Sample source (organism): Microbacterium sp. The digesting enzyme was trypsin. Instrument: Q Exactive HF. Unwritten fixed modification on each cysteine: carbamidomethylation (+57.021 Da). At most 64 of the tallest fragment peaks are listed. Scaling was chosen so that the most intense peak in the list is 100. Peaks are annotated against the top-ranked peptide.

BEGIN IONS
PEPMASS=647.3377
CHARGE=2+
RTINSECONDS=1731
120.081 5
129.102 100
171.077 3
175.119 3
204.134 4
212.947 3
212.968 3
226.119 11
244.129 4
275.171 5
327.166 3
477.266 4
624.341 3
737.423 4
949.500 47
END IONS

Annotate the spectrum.
120.08 is immonium F, 129.10 is y_1-H2O, 204.13 is y_2, 275.17 is y_3, 327.17 is b_3-H2O, 477.27 is y_5, 624.34 is y_6, 737.42 is y_7, 949.50 is y_9

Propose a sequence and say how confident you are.
#1 TDKPDLFTTAGK, 99%

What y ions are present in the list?
y2, y3, y5, y6, y7 and y9.

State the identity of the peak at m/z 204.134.
That peak, m/z 204.134, is y_2: the last 2 residues (GK), charge 1+.

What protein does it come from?
Acyl-CoA carboxylase subunit beta (PWF71_05670, A0AAJ5VDB9, Microbacterium maritypicum), residues 5 to 16 (not unique: other genes encoding it, 2).